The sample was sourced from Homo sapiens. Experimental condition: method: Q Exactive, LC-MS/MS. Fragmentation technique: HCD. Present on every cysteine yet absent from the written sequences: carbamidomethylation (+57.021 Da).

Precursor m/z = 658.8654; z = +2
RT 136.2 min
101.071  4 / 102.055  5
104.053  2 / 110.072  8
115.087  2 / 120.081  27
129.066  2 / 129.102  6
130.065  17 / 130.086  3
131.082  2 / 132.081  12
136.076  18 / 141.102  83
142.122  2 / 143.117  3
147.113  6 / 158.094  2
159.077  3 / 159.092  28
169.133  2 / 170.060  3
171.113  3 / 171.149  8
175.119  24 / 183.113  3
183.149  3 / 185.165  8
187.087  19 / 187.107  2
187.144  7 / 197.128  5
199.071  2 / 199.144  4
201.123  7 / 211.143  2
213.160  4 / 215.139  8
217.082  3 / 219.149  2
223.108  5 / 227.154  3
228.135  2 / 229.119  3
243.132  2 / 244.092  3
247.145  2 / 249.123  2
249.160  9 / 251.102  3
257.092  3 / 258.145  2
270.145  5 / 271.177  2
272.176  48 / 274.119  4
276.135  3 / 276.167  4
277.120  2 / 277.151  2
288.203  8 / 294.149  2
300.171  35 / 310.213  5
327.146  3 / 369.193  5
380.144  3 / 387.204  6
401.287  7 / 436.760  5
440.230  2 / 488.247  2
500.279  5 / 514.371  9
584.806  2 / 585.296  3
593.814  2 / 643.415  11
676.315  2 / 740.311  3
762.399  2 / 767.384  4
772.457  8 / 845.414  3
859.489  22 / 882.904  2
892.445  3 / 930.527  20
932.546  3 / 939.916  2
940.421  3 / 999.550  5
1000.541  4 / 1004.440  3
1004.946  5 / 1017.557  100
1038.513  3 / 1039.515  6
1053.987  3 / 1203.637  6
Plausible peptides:
#1 IWSASEELLLR (confidence 0.99)
Formula: C60H97N15O18
Theoretical neutral mass: 1315.7136 Da
Fragment matches:
175.119,y1
288.203,y2
401.287,y3
514.371,y4
643.415,y5
772.457,y6
859.489,y7
930.527,y8
1017.557,y9
1203.637,y10
300.171,b2
387.204,b3
158.094,y1-NH3
271.177,y2-NH3
999.550,y9-H2O
1000.541,y9-NH3
500.279,y9-H2O++
593.814,y10-NH3++
369.193,b3-H2O
440.230,b4-H2O
272.176,a2
131.082,int(SA-CO)
159.077,int(SA)
199.071,int(SE-H2O)
215.139,int(EL-CO)
217.082,int(SE)
243.132,int(EL)
274.119,int(WS)
102.055,immonium E
159.092,immonium W